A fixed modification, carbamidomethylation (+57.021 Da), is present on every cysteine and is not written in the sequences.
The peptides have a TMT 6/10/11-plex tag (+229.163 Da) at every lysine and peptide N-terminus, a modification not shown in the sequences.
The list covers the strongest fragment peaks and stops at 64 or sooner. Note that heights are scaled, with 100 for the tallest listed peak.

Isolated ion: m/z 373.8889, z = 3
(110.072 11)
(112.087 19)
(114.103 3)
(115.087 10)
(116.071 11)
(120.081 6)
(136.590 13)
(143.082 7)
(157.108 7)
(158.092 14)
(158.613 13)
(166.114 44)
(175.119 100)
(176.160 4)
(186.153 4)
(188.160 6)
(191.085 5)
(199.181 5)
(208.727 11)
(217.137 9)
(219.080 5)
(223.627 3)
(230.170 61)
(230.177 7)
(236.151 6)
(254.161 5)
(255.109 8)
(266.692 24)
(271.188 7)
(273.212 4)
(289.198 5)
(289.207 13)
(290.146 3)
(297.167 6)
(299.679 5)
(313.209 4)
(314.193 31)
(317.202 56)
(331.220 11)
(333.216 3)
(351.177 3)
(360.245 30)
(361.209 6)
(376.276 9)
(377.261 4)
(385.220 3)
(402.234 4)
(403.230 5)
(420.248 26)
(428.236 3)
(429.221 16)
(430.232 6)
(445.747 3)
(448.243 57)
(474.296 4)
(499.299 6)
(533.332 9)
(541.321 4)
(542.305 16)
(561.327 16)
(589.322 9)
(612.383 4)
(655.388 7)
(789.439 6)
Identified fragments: y1 = 175.119; y2 = 331.220; y2++ = 166.114; y3++ = 223.627; y6++ = 402.234; b1 = 317.202; b2 = 448.243; b3 = 561.327; b5 = 789.439; y1-H2O = 157.108; y1-NH3 = 158.092; y2-H2O = 313.209; y2-NH3 = 314.193; y3-H2O = 428.236; y3-NH3 = 429.221; y4-H2O = 541.321; y4-NH3 = 542.305; y5-NH3 = 655.388; b2-H2O = 430.232; a1 = 289.207; a2 = 420.248; a3 = 533.332; int IDR = 385.220; imm. R-NH3 = 112.087; intact tag = 230.170
Sequences that fit:
* SMIIDRR [almost certain, 99%]
Calculated mass: 1118.6433 Da | Precursor error: +1.4 ppm | Cleavages seen: 6 of 6 | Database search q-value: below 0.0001 | From protein: Plectin (PLEC, Q15149) | Position in protein: 4329-4335 | Organism: Homo sapiens | Measured neutral mass: 1118.645 Da

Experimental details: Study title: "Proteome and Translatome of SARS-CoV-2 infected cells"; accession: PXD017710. Sample species: Homo sapiens. The sample: run type: fraction series; material: cells; fraction: 6. The proteins underwent trypsin digestion. Acquired on Q Exactive HF with HCD.